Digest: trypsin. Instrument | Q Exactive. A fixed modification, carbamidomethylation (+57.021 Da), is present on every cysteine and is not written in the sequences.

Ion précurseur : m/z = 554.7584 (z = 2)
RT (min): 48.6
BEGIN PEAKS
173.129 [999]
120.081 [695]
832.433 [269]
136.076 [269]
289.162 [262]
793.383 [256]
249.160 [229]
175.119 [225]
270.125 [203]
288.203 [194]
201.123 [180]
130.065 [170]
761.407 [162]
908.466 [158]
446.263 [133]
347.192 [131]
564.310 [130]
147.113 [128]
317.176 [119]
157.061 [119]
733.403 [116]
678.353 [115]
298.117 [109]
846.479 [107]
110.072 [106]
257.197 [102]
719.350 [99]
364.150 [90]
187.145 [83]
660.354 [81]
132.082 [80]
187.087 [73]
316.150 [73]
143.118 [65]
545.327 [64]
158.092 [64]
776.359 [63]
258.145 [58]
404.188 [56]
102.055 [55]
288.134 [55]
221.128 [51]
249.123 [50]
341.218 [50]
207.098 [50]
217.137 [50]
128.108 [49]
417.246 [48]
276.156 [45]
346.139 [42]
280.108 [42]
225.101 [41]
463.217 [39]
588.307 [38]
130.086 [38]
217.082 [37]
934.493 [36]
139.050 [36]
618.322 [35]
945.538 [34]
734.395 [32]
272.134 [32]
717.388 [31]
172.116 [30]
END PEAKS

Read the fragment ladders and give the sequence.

The precursor is at m/z 554.7584, its charge is 2+, and its neutral mass is 1107.502 Da.

The y ladder begins at 19.018 (water plus a proton) and is read from the C-terminus:
y1 175.119: +156.101 = R
y2 288.203: +113.084 = L/I
y3 417.246: +129.043 = E
y4 564.310: +147.064 = F
y5 678.353: +114.043 = N
y6 793.383: +115.030 = D
Between the last y ion and the whole peptide (MH+): 315.13 = tentatively E + W, order unknown

Reading, N- to C-terminus: {315.13}DNFELR (unresolved stretches are given as masses). Mass does not tell L from I, so L stands for either.

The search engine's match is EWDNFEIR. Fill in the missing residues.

EW accounts for the 315.13 gap (calc. 315.122).
Peptide mass: 1107.499 Da (calculated).

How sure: high
Labelled peaks:
102.055 → a1
120.081 → F immonium
158.092 → y1-NH3
175.119 → y1
288.134 → a2
288.203 → y2
298.117 → b2-H2O
417.246 → y3
564.310 → y4
660.354 → y5-H2O
678.353 → y5
776.359 → y6-NH3
793.383 → y6
Another precursor seems to contribute: SLFTDVVAEK, charge 2, m/z 554.80; its peaks: y1 147.113, b2 201.123, y2 276.156, y3 347.192, y4 446.263, y5 545.327, y7 761.407, y8 908.466